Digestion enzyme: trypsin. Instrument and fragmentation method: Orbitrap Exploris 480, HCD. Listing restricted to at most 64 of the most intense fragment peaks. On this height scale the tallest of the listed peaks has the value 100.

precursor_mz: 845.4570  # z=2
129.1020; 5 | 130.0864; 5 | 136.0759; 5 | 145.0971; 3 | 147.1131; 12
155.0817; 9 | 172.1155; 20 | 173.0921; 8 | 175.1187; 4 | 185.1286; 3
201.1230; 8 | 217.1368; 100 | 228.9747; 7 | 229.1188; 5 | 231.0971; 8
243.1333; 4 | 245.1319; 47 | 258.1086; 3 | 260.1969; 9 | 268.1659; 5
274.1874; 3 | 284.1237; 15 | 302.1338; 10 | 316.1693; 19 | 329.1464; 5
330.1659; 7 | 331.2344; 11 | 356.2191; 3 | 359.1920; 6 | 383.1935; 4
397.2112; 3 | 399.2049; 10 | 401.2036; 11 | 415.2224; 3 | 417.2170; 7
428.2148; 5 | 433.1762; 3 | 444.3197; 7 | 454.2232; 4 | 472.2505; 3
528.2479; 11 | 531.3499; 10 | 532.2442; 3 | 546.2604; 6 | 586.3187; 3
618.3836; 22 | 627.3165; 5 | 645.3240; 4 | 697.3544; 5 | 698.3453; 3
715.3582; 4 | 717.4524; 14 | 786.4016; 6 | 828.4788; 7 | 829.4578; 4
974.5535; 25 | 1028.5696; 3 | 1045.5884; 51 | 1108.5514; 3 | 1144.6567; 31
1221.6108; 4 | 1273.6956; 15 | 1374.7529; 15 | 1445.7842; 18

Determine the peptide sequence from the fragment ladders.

The precursor has m/z 845.4570 and charge 2+, which gives a neutral mass of 1688.899 Da.

y ladder, starting at 19.018 for water plus a proton, read from the C-terminus:
y1 147.1131: +128.0953 = K
y2 260.1969: +113.0838 = L/I
y3 331.2344: +71.0375 = A
y4 444.3197: +113.0853 = L/I
y5 531.3499: +87.0302 = S
y6 618.3836: +87.0337 = S
y7 717.4524: +99.0688 = V
y9 974.5535: +257.1011 = a gap that may be A + W, or C(+57.02) + P, or E + Q (this step gives no order)
y10 1045.5884: +71.0349 = A
y11 1144.6567: +99.0683 = V
y12 1273.6956: +129.0389 = E
y13 1374.7529: +101.0573 = T
y14 1445.7842: +71.0313 = A
Mass difference, last y ion to MH+: 244.12 = a gap that may be F + P, or L/I + M (this step gives no order)

b series, read from the N-terminus, starting from a proton (1.007):
b2 245.1319: +244.1246 = a gap that may be F + P, or L/I + M (this step gives no order)
b3 316.1693: +71.0374 = A
b4 417.2170: +101.0477 = T
b5 546.2604: +129.0434 = E
b6 645.3240: +99.0636 = V

Partial sequence: <244.1246>ATEVA<257.1011>VSSLALK. Each L may be isoleucine.

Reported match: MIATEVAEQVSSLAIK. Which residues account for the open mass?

Gap 244.1246 -> MI (244.125)
Gap 257.1011 -> EQ (257.101)
The peptide's calculated mass is 1688.902 Da.

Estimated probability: 99%
Interpreted peaks: {"129.10": "y1-H2O", "130.09": "y1-NH3", "145.10": "int AT-CO", "147.11": "y1", "155.08": "int AT-H2O", "173.09": "int AT", "185.13": "int IA", "201.12": "int SL", "217.14": "a2", "229.12": "int EV", "231.10": "int TE", "245.13": "b2", "258.11": "int EQ", "260.20": "y2", "284.12": "int ATE-H2O", "302.13": "int ATE", "316.17": "b3", "329.15": "int AEQ", "330.17": "int TEV", "331.23": "y3", "359.19": "int SSLA", "399.20": "b4-H2O", "401.20": "int ATEV", "415.22": "int IATE", "417.22": "b4", "428.21": "int VAEQ", "444.32": "y4", "528.25": "b5-H2O", "531.35": "y5", "546.26": "b5", "618.38": "y6", "627.32": "b6-H2O", "645.32": "b6", "717.45": "y7", "828.48": "y8-NH3", "974.55": "y9", "1028.57": "y10-NH3", "1045.59": "y10", "1144.66": "y11", "1273.70": "y12", "1374.75": "y13", "1445.78": "y14"}